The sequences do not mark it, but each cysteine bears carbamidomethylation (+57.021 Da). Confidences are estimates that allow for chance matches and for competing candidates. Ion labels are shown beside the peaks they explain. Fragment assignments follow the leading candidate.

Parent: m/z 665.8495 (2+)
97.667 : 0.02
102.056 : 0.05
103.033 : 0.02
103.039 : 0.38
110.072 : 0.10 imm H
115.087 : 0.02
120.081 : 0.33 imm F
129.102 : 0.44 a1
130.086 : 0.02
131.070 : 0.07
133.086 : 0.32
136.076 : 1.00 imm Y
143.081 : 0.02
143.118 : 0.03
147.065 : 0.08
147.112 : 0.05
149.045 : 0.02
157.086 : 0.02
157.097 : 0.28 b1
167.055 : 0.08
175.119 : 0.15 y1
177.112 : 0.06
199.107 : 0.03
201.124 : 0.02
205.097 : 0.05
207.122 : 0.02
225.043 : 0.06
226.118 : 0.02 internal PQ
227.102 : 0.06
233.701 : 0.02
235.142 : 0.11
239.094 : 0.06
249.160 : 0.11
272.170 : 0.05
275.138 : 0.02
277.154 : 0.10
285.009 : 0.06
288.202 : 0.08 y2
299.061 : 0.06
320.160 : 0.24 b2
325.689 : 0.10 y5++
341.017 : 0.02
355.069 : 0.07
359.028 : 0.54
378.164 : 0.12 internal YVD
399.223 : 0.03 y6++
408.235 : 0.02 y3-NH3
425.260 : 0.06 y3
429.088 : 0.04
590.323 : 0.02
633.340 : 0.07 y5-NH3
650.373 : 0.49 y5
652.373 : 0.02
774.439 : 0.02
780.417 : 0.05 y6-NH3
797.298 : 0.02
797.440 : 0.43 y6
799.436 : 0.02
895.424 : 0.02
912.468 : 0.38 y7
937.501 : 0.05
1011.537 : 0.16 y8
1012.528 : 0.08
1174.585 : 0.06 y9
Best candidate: [Carbamyl]-LYVDFPQHLR
Probability correct: 0.99
Other candidates: none
Formula: C62H91N17O16 | Calculated mass: 1329.6830 Da | Mass error: +1.1 ppm | Bonds covered: 8 of 9 | Protein match: Signal transducer and activator of transcription 6 (STAT6, P42226) | Precursor neutral mass: 1329.684 Da | Order taken from the database: P6-Q7

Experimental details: The origin of the sample is Homo sapiens. Recorded for this sample: material: lung tissue; clinical group: lung squamous cell carcinoma tumor; method: label-free LC-MS/MS, Q Exactive, basic reversed-phase fractionation; fraction: bRPLC fraction 02. The protease here was trypsin. Tandem mass spectra were obtained by HCD.